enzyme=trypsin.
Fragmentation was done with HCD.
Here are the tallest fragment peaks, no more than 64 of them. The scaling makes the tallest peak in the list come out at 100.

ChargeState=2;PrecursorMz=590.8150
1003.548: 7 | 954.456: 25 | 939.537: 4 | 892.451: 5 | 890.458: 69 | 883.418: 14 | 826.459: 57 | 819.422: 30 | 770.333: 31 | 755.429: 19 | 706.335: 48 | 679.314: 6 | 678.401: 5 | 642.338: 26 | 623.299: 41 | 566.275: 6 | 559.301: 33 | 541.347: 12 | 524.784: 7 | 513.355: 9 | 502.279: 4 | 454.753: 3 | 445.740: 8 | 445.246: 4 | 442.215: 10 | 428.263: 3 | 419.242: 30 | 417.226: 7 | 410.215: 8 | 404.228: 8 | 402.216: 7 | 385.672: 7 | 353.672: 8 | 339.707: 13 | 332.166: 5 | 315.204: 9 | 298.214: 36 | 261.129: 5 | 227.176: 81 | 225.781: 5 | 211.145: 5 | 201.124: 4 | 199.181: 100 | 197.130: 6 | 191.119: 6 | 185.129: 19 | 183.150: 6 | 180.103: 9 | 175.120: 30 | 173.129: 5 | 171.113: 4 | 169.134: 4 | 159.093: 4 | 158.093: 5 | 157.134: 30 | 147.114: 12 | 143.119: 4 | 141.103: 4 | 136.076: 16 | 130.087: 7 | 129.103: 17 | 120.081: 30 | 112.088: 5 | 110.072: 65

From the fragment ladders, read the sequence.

Neutral mass 1179.615 Da (precursor m/z 590.8150, 2+).

The y ladder begins at 19.018 (water plus a proton) and is read from the C-terminus:
y1 175.120: +156.102 = R
y3 419.242: +244.122 = a gap (could be F + P, or L/I + M, in either order)
y4 566.275: +147.033 = M(+15.99)
y5 623.299: +57.024 = G
y6 770.333: +147.034 = M(+15.99)
y7 883.418: +113.085 = L/I
y8 954.456: +71.038 = A
Subtracting the last y ion from MH+: 226.17 = tentatively L/I + L/I

From a start of one proton (1.007), the b ions read from the N-terminal end:
b2 227.176: +226.169 = tentatively L/I + L/I
b3 298.214: +71.038 = A

From these steps alone: [226.169]ALM(ox)GM(ox)[244.122]R. L = Leu or Ile.

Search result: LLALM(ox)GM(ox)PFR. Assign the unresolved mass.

Gap 226.169 -> LL (226.168)
Gap 244.122 -> PF (244.121)
Whole peptide: calculated 1179.614 Da, measured 1179.615.

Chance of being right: 99%
Peak annotations: 175.120: y1 | 419.242: y3 | 566.275: y4 | 623.299: y5 | 770.333: y6 | 385.672: y6 2+ | 883.418: y7 | 442.215: y7 2+ | 954.456: y8 | 227.176: b2 | 298.214: b3 | 158.093: y1-NH3 | 402.216: y3-NH3 | 502.279: y4-CH4SO | 559.301: y5-CH4SO | 706.335: y6-CH4SO | 353.672: y6-CH4SO 2+ | 819.422: y7-CH4SO | 410.215: y7-CH4SO 2+ | 890.458: y8-CH4SO | 1003.548: y9-CH4SO | 199.181: a2 | 157.134: internal LA-CO | 185.129: internal LA | 261.129: internal LM(ox) | 332.166: internal ALM(ox) | 445.246: internal LALM(ox) | 112.088: immonium R-NH3 | 120.081: immonium F